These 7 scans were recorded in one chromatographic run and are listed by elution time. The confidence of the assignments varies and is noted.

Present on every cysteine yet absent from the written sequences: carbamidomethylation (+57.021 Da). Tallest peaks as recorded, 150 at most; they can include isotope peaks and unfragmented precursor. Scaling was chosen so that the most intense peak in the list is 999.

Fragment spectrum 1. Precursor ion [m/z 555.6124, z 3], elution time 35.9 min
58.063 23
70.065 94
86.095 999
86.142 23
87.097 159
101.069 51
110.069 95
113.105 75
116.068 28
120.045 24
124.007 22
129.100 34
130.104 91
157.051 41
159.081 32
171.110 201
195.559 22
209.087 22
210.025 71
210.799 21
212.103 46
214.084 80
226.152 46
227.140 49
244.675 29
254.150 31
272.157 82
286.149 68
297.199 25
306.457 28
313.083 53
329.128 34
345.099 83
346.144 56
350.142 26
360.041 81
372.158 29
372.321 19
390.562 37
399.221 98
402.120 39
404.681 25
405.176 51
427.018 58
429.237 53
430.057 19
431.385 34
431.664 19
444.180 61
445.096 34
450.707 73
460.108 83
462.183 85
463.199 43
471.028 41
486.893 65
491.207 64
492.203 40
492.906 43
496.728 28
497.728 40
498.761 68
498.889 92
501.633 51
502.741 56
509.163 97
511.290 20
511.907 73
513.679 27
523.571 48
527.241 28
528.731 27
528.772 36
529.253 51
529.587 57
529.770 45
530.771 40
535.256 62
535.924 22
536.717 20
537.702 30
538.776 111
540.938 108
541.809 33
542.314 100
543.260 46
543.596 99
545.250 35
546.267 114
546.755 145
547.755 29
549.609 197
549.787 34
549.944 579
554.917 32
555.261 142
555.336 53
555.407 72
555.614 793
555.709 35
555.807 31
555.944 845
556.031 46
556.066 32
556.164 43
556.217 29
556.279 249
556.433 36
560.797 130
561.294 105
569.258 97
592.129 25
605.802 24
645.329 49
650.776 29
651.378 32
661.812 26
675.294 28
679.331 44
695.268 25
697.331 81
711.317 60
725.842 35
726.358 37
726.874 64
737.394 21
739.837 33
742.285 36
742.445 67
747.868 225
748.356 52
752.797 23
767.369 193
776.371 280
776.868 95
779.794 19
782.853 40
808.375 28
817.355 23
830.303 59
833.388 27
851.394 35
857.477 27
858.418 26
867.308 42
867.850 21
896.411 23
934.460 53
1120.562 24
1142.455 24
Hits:
1) LGTASDPKDTIVGQPK + a calcium ion in place of two protons (+37.947 Da) (site open) - outside chance
Fragment ions: 86.095 = imm L/I; 549.944 = precursor-NH3³⁺; 776.371 = y15²⁺; 747.868 = y14²⁺; 171.110 = b2; 549.609 = precursor-H2O³⁺; 767.369 = y15-H2O²⁺; 87.097 = imm L/I isotope; 569.258 = b11²⁺; 776.868 = y15²⁺ isotope; 70.065 = imm P; 462.183 = b9²⁺; 272.157 = b3; 697.331 = y13²⁺; 742.445 = y7; 711.317 = b14²⁺; 429.237 = y4; 101.069 = imm Q; 227.140 = y2-NH3; 226.152 = y2-H2O; 541.809 = y10²⁺; 254.150 = b3-H2O; 857.477 = y8; 661.812 = y12²⁺; 404.681 = b8²⁺; 511.290 = y5-NH3

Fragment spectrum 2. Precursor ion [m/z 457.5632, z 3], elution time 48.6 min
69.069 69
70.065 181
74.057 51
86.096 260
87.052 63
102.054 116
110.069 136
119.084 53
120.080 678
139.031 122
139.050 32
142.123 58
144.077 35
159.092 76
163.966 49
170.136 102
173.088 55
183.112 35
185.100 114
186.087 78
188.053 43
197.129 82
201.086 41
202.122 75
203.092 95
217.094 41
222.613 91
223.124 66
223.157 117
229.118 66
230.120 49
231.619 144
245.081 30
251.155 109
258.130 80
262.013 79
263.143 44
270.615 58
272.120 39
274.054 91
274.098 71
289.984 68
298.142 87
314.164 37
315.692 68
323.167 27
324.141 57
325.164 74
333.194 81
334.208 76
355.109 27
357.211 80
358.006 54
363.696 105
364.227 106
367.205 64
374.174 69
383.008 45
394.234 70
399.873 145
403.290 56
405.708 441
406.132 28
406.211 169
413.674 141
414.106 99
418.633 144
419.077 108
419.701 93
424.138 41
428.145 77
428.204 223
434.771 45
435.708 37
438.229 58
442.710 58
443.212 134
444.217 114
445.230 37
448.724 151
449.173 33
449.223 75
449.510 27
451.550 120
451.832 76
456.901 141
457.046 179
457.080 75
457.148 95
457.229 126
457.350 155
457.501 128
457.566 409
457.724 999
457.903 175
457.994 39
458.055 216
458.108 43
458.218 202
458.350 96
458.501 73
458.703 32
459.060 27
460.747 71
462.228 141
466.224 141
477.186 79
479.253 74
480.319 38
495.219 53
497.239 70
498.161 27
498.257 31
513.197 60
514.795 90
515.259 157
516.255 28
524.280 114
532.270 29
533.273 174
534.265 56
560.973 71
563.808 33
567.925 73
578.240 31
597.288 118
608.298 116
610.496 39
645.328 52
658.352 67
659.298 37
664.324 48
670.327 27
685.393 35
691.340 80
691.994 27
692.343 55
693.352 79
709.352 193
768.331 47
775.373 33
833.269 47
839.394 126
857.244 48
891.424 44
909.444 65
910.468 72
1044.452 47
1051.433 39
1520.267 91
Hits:
1) LHLDET(-18.01)FAEGTR - outside chance
2) LHLDETFAE(-18.01)GTR - outside chance
Fragment ions for the first candidate: 120.080 = imm F; 86.096 = imm L/I; 533.273 = y5; 515.259 = y5-H2O; 231.619 = y4²⁺; 462.228 = y4; 110.069 = imm H; 451.550 = precursor-H2O³⁺; 223.157 = a2; 102.054 = imm E; 608.298 = b5; 444.217 = y4-H2O; 251.155 = b2; 364.227 = b3; 419.701 = b7²⁺; 222.613 = y4-H2O²⁺; 333.194 = y3; 258.130 = y5-H2O²⁺; 691.340 = b6; 479.253 = b4; 909.444 = b8; 692.343 = b6 isotope; 495.219 = y9-H2O²⁺; 891.424 = b8-H2O

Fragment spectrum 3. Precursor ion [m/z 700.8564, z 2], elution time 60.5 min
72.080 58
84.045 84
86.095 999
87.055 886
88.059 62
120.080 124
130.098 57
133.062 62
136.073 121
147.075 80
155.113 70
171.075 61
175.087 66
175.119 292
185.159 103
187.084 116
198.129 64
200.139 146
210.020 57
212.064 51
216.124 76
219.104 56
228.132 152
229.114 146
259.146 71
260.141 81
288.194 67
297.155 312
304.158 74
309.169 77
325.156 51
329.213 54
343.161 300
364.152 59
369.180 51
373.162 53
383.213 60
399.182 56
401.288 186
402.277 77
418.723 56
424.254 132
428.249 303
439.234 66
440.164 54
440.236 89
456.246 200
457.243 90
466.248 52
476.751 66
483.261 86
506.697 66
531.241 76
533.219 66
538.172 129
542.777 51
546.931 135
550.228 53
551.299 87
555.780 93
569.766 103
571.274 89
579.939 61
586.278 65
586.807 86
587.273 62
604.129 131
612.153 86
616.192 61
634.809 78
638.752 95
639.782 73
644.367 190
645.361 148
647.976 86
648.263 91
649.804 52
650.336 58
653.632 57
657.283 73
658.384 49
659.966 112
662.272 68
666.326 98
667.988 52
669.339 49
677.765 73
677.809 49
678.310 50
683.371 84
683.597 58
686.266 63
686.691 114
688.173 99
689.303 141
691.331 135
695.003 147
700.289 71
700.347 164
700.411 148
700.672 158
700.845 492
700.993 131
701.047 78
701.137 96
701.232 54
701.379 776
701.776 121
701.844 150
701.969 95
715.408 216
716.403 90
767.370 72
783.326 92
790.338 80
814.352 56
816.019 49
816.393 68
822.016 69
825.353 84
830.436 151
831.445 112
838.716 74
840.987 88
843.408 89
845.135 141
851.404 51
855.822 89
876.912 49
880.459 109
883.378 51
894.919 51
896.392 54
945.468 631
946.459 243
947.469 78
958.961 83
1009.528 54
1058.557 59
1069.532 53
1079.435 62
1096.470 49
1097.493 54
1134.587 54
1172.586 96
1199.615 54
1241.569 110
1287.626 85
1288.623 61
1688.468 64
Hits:
1) LS(+27.99)NLDDANEIIR - uncertain
2) (+27.99)-LSNLDDANEIIR - uncertain
Fragment ions for the first candidate: 86.095 = imm L/I; 87.055 = imm N; 945.468 = y8; 428.249 = a4; 343.161 = b3; 175.119 = y1; 715.408 = y6; 456.246 = b4; 644.367 = y5; 401.288 = y3; 830.436 = y7; 229.114 = b2; 831.445 = y7 isotope; 1172.586 = y10; 571.274 = b5; 586.807 = y10²⁺; 1287.626 = y11; 84.045 = imm E-H2O; 88.059 = imm N isotope; 1288.623 = y11 isotope; 1058.557 = y9; 325.156 = b3-H2O; 1096.470 = b10-NH3

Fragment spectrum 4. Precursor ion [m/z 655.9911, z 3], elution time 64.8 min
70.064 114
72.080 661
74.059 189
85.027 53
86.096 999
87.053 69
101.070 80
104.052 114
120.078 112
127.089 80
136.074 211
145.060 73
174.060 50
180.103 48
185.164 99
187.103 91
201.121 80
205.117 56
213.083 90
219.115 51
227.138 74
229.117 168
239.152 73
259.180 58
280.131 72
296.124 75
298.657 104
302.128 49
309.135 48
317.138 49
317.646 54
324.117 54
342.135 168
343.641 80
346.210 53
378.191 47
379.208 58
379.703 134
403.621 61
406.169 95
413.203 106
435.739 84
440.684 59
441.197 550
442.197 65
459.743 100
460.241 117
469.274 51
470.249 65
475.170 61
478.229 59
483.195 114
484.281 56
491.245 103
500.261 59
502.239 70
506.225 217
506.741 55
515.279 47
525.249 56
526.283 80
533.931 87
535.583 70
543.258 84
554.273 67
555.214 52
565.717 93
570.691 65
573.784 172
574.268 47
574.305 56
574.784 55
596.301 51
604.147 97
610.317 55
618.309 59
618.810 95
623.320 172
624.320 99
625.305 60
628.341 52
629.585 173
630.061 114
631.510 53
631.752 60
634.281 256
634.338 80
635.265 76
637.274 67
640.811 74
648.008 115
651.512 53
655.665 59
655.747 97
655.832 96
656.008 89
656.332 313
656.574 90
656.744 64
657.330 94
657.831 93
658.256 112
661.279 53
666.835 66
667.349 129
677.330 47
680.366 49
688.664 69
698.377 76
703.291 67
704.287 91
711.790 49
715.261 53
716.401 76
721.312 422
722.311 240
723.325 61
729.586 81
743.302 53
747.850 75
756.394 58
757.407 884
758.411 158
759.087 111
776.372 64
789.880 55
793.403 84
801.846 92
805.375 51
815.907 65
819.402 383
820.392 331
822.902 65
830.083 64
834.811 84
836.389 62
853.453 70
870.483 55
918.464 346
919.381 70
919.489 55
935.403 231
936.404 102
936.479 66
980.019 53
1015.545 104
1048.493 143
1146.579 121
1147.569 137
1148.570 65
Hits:
1) VRDDGLYVLDVSQTDS(+27.99)R - favoured
2) VRDDGLYVLDVSQT(+27.99)DSR - outside chance
Fragment ions for the first candidate: 86.096 = imm L/I; 72.080 = imm V; 721.312 = y6; 819.402 = b7; 918.464 = b8; 820.392 = y7; 634.281 = y5; 722.311 = y6 isotope; 935.403 = y8; 506.225 = y4; 136.074 = imm Y; 623.320 = b11²⁺; 573.784 = b10²⁺; 229.117 = internal-LD; 1048.493 = y9; 1147.569 = y10; 1146.579 = b10; 120.078 = b2-NH3²⁺; 936.404 = y8 isotope; 459.743 = b8²⁺; 704.287 = y6-NH3; 543.258 = b5; 101.070 = imm Q; 239.152 = b2-NH3; 703.291 = y6-H2O; 666.835 = b12²⁺; 1148.570 = y10 isotope; 525.249 = b5-H2O; 789.880 = y14-NH3²⁺; 317.646 = y5²⁺; 309.135 = y5-NH3²⁺

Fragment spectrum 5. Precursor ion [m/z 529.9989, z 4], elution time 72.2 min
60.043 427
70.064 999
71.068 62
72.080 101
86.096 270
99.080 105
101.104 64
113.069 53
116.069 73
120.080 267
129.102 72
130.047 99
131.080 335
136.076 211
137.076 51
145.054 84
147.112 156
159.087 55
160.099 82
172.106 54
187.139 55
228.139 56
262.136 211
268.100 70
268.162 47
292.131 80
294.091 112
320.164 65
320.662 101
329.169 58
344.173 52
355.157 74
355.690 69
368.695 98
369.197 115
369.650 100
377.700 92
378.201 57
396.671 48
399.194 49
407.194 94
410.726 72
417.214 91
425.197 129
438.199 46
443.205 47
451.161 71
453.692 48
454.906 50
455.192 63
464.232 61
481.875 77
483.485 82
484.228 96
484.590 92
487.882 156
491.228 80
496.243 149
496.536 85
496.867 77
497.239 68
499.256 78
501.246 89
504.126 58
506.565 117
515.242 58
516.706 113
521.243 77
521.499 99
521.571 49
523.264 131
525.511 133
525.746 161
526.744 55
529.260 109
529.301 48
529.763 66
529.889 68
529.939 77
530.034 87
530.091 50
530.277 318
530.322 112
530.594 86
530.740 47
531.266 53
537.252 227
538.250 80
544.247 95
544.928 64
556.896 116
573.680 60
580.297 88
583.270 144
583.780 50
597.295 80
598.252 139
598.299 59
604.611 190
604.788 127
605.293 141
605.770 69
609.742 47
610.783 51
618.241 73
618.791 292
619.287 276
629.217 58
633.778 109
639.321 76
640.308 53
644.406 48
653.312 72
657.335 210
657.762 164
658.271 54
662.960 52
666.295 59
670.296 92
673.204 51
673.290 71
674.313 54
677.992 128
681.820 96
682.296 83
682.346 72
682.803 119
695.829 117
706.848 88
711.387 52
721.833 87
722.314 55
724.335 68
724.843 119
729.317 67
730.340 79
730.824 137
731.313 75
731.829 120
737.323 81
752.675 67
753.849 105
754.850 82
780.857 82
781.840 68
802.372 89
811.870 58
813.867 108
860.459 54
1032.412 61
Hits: unknown

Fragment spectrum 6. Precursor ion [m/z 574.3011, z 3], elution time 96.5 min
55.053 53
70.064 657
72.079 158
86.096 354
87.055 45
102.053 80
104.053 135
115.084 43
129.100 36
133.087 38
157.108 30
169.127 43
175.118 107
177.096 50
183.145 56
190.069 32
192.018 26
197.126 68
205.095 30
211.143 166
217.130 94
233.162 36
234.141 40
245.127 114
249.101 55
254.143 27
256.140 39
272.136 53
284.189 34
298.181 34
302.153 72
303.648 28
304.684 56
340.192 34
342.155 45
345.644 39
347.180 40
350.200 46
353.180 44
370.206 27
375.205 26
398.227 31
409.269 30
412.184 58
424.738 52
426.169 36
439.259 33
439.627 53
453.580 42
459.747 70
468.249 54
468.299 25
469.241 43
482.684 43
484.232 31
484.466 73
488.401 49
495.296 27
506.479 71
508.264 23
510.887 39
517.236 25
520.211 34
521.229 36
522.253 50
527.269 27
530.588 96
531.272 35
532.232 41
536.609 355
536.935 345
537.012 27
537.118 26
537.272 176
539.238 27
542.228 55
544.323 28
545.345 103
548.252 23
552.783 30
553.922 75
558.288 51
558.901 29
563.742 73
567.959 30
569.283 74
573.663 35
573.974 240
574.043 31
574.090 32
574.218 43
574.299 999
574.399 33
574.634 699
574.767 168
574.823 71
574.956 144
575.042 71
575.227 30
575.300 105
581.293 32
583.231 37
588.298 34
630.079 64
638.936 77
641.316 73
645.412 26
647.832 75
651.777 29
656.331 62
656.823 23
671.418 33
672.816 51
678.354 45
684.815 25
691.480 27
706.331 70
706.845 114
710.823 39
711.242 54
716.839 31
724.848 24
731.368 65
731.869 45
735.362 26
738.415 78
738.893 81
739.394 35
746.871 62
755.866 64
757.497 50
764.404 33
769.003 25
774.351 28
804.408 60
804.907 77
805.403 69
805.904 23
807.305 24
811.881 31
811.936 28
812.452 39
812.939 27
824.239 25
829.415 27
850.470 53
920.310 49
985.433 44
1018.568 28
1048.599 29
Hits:
1) LPVVDETGDLVGLISR with a calcium ion in place of two protons (+37.947 Da) (unlocalised) - uncertain
Fragment ions: 574.299 = precursor³⁺; 574.634 = precursor³⁺ isotope; 70.064 = imm P; 86.096 = imm L/I; 211.143 = b2; 72.079 = imm V; 245.127 = y2-NH3; 175.118 = y1; 545.345 = y5; 102.053 = imm E; 804.907 = y15²⁺ isotope; 706.331 = y13²⁺; 805.403 = y15²⁺ 2nd isotope; 755.866 = y14²⁺; 746.871 = y14-H2O²⁺; 804.408 = y15²⁺; 183.145 = a2; 757.497 = y7; 157.108 = y1-H2O; 805.904 = y15²⁺ 3rd isotope

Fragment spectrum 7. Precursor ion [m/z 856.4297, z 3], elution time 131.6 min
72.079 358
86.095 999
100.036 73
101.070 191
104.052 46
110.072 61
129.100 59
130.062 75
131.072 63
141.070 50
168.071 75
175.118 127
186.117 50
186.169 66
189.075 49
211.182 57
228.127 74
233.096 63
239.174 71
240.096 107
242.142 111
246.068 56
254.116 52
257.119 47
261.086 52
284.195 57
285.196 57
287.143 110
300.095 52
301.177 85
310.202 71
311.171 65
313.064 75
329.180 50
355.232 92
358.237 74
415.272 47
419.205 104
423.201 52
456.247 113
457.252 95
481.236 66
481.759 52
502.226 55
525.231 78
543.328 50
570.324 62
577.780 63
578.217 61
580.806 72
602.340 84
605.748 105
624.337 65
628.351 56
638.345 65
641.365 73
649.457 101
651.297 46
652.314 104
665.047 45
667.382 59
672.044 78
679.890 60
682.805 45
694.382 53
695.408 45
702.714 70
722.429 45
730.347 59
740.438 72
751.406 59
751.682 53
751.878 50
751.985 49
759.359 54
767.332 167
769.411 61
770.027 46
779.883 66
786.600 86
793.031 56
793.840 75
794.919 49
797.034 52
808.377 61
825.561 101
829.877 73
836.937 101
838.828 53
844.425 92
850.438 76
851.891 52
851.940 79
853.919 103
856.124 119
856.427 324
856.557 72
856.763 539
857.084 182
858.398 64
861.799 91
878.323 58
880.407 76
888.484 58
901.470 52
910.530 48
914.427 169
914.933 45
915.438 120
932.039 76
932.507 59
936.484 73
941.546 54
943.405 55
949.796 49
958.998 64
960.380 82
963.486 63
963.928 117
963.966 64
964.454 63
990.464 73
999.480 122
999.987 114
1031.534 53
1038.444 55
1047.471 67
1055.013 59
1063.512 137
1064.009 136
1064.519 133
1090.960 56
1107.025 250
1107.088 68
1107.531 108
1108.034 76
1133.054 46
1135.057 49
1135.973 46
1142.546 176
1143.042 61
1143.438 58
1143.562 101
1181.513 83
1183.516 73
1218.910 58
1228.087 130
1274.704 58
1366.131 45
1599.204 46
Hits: no peptide assigned

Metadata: The sample material stems from Haloferax mediterranei ATCC 33500. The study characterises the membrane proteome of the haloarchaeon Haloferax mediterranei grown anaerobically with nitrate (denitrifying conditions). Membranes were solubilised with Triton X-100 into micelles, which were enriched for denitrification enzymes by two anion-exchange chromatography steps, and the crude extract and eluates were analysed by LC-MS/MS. Membrane pellet solubilised with Triton X-100, enriched by DEAE-Sepharose then Q-Sepharose; TCA precipitation, reduction, alkylation, trypsin in-solution digestion, C18 desalting; Agilent 1290 LC with AdvanceBio peptide mapping column, 6550 QTOF, positive ESI, Auto MS/MS top 20. Experimental condition: strain: R-4 (ATCC 33500); material: membrane fraction (detergent micelles); genotype: wild type; treatment: anaerobic with 50 mM nitrate (denitrifying); time: 6 days anaerobic incubation; medium: 20% salt water with 0.5% yeast extract; extract: Triton X-100 solubilised membrane proteins; method: reversed-phase peptide LC, positive ESI QTOF, Auto MS/MS. The protease used was trypsin. How were the ions fragmented? By CID.